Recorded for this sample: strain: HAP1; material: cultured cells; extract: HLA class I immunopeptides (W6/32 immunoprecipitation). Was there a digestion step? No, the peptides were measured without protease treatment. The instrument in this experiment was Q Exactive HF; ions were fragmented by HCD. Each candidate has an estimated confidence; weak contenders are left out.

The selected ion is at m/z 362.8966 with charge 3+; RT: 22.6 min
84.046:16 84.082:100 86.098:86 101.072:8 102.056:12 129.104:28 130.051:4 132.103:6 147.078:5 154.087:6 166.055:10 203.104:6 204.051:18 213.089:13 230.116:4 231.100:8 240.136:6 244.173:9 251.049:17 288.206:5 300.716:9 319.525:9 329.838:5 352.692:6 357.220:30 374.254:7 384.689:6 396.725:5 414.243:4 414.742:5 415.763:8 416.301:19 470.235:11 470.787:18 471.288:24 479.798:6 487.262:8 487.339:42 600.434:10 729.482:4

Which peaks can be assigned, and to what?
132.10 [y1], 288.21 [y2], 416.30 [y3], 487.34 [y4], 244.17 [y4²⁺], 600.43 [y5], 300.72 [y5²⁺], 415.76 [y7²⁺], 479.80 [y8²⁺], 487.26 [b4], 470.79 [y8-H2O²⁺], 240.14 [b2-NH3], 470.24 [b4-NH3], 357.22 [p-NH3³⁺], 203.10 [int. TE-CO], 213.09 [int. TE-H2O], 230.12 [int. QT], 231.10 [int. TE], 84.05 [immonium E-H2O], 84.08 [immonium K-NH3], 86.10 [immonium L/I], 101.07 [immonium Q], 102.06 [immonium E]

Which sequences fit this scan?
KQTEIAKRL - very high, 99%